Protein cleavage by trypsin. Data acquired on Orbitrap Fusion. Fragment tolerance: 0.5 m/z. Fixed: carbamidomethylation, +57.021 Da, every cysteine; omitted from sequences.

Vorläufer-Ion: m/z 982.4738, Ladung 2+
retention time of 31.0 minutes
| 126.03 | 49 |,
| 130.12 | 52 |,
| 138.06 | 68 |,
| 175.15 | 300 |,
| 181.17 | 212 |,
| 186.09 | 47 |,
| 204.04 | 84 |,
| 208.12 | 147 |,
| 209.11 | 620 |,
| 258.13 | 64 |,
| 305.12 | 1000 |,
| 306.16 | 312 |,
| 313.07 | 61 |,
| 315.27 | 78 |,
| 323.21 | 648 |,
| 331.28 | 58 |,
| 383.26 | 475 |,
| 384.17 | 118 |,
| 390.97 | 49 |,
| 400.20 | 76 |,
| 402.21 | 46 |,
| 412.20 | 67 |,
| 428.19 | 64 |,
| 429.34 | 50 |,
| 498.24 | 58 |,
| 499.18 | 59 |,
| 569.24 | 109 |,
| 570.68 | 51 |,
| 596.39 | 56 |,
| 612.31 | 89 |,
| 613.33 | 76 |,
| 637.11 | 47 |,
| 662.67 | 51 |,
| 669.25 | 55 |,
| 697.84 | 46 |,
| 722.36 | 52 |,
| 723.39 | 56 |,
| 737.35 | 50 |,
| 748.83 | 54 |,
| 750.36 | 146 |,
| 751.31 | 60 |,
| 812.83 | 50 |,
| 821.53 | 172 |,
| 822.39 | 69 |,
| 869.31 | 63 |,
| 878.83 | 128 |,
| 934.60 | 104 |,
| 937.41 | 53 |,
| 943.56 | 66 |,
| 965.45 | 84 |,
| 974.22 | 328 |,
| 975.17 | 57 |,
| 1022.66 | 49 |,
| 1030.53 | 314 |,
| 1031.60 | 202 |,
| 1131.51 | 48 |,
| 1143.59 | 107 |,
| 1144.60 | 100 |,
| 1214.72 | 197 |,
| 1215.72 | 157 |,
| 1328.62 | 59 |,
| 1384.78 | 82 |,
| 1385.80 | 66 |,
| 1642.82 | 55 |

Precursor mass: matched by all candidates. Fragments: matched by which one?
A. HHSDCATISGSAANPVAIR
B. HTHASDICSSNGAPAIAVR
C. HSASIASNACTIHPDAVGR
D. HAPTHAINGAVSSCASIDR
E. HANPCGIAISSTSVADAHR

E, HANPCGIAISSTSVADAHR.

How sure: confident, 99%
Fragment annotation:
  305.12 b3-H2O
  323.21 b3
  209.11 b2
  383.26 y3
  1030.53 y10
  175.15 y1
  181.17 a2
  1031.60 y10 iso1
  1214.72 y12
  821.53 b8 or y16^2+
  1215.72 y12 iso1
  750.36 b7
  878.83 y17^2+
  384.17 y3 iso1
  569.24 y5
  1143.59 y11
  934.60 b9
  1384.78 y14
  943.56 y9
  1385.80 y14 iso1
  751.31 b7 iso1
  498.24 y4
  722.36 a7
  737.35 y7-H2O
  402.21 b4-H2O